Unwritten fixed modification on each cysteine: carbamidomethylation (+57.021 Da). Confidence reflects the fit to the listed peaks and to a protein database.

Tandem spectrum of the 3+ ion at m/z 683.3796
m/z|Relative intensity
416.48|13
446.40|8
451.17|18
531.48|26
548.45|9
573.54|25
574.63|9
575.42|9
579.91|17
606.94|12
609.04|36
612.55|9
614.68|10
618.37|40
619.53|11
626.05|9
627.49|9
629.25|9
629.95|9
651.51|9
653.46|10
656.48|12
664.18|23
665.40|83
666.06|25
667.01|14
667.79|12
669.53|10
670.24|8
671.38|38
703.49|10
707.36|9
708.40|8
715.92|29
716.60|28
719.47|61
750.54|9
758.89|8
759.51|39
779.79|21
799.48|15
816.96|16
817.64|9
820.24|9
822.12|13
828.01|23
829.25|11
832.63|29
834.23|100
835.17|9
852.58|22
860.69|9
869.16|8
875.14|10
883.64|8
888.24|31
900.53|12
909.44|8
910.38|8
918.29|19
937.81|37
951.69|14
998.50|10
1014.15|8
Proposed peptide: GKEKIDDLVFAITSDAAVR
Assignment confidence: high
PTMs: none; Bond coverage: 12 of 18; Precursor neutral mass: 2047.117 Da; Residues the ladder does not order: G1-D6, D7-L8
Assigned peaks: 416.48 -> y4 | 531.48 -> y5 | 573.54 -> b10++ | 575.42 -> y11++ | 609.04 -> b11++ | 618.37 -> y6 | 619.53 -> y6 iso1 | 653.46 -> b6-H2O | 665.40 -> b12++ | 671.38 -> b6 | 715.92 -> b13++ | 719.47 -> y7 | 759.51 -> b14++ | 816.96 -> b15++ | 832.63 -> y8 | 852.58 -> b16++ | 888.24 -> b17++ | 937.81 -> b18++ | 998.50 -> b9

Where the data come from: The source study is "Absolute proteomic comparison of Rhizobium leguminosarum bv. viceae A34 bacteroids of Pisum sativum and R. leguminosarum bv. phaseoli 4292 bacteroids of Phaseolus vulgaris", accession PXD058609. Sample conditions: material: root nodule bacteroids. Proteolysis was carried out with trypsin. MS instrument: LTQ Orbitrap | fragmentation: CID. MS2 resolution: low (0.5 m/z tolerance).